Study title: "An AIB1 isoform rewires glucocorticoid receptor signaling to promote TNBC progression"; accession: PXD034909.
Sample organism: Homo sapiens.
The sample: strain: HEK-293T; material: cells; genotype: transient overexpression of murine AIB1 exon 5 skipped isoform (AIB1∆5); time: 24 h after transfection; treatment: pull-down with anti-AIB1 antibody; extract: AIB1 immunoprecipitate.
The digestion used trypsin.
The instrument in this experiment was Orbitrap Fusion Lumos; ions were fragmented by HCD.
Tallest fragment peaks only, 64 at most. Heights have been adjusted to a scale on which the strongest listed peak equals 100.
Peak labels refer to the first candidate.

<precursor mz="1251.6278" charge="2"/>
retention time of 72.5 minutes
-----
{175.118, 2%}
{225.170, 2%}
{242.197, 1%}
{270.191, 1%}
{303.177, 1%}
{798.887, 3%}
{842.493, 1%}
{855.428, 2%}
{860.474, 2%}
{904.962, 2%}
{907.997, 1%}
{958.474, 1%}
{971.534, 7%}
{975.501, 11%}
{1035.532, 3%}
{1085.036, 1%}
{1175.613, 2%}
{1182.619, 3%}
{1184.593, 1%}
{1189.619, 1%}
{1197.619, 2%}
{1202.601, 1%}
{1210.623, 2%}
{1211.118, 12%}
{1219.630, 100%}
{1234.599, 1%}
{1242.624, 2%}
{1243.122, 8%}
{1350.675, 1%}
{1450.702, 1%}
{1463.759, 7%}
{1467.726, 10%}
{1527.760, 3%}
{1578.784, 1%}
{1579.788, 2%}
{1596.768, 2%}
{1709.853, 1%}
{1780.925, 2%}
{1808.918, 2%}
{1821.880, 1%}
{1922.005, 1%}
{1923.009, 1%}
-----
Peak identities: y1 +R (175.118), y2 +Q (303.177), y8 (1035.532), y12 (1527.760), b2 +RI (270.191), b7 (860.474), b8 +D (975.501), b10 +IT (1189.619), b12 +YD (1467.726), b13 +E (1596.768), b13^2+ (798.887), b14 +L (1709.853), b14^2+ (855.428), b15 +V (1808.918), b15^2+ (904.962), b16 +L (1922.005), y7-CH4SO (842.493), y8-CH4SO (971.534), y11-CH4SO (1350.675), y12-CH4SO (1463.759), y13-CH4SO (1578.784), y15-CH4SO (1821.880), b8-NH3 (958.474), b12-NH3 (1450.702), a2 (242.197), a15 (1780.925), prec-CH4SO^2+ (1219.630), prec-H2O^2+ (1242.624), prec-NH3^2+ (1243.122), y13-CH4SO isotope (1579.788), b16 isotope (1923.009)
Top hit: RIPIHNEDITYDELVLMM(+15.99)QR (prob. 50%) or RIPIHNEDITYDELVLM(+15.99)MQR (prob. 45%)
Source protein: Protein TFG (TFG, Q92734)
Location: 23-42
Taxon: Homo sapiens